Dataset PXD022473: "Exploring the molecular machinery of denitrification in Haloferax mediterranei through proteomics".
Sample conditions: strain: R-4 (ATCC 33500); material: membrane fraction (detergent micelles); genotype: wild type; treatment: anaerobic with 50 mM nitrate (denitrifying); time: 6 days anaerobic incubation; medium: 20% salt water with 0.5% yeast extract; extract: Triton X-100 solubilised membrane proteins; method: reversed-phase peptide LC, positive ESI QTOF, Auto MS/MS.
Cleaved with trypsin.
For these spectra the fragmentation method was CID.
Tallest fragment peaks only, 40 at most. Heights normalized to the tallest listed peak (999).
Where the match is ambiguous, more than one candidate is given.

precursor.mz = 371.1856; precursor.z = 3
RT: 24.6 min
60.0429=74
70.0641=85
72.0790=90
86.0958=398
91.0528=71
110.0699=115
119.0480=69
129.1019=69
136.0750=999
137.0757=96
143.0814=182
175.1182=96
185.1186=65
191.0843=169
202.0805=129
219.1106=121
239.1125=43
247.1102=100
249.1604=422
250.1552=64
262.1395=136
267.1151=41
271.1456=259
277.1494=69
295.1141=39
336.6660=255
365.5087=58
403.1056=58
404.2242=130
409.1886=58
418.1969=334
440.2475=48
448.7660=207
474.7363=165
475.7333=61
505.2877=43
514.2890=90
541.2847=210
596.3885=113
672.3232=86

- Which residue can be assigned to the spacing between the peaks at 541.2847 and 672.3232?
  The separation is 131.0385, consistent with methionine (M) at residue mass 131.0405.

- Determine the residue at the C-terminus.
  Arginine, written R.

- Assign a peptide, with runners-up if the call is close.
  YIYMHTQR
ID confidence: very strong
Alternative assignments: nothing close

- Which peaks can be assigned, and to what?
  m/z 86.10: imm L/I
m/z 110.07: imm H
m/z 136.08: imm Y
m/z 175.12: y1+
m/z 239.11: internal HT
m/z 249.16: a2+
m/z 262.14: y4-H2O++
m/z 271.15: y4++
m/z 277.15: b2+
m/z 336.67: y5++
m/z 365.51: parent-NH3+++
m/z 404.22: y3+
m/z 409.19: y6-H2O++
m/z 418.20: y6++
m/z 474.74: y7++
m/z 541.28: y4+
m/z 672.32: y5+

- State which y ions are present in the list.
  y1, y3, y4, y5, y6 and y7.

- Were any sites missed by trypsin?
  Missed cleavages: none.

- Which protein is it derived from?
  ABC transporter substrate-binding protein (BM92_18060, A0A059TYS0), residues 322 to 329 (shared; other genes: 1).

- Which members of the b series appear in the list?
  b2.